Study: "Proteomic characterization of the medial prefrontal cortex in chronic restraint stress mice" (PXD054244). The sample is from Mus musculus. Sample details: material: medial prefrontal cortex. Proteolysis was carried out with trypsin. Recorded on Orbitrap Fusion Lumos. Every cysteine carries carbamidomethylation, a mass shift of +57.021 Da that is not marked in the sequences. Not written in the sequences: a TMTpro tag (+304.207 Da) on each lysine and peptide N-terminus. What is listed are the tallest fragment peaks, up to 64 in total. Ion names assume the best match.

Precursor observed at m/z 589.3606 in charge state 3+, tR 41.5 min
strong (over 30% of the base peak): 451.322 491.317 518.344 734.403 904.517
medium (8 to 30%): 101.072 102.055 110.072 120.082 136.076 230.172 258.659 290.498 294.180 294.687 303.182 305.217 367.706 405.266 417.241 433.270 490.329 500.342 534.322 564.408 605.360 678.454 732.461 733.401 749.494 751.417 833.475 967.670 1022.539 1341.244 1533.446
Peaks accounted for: 451.322 y1 +K, 564.408 y2 +L, 678.454 y3 +N, 749.494 y4 +A, 433.270 b1 +Q, 534.322 b2 +T, 605.360 b3 +A, 734.403 b4 +E, 833.475 b5 +V, 904.517 b6 +A, 732.461 y4-NH3, 101.072 imm(Q), 102.055 imm(E), 305.217 intact tag
Putative IDs:
* QTAEVALANLK [0.99]
Modifications: only the fixed ones | Formula: C66[13C]14H138N16[15N]4O23 | Calculated monoisotopic mass: 1765.0595 Da | Mass error: +0.3 ppm | Share of listed intensity explained: 49% | Precursor neutral mass: 1765.060 Da | Order not shown by the fragments: none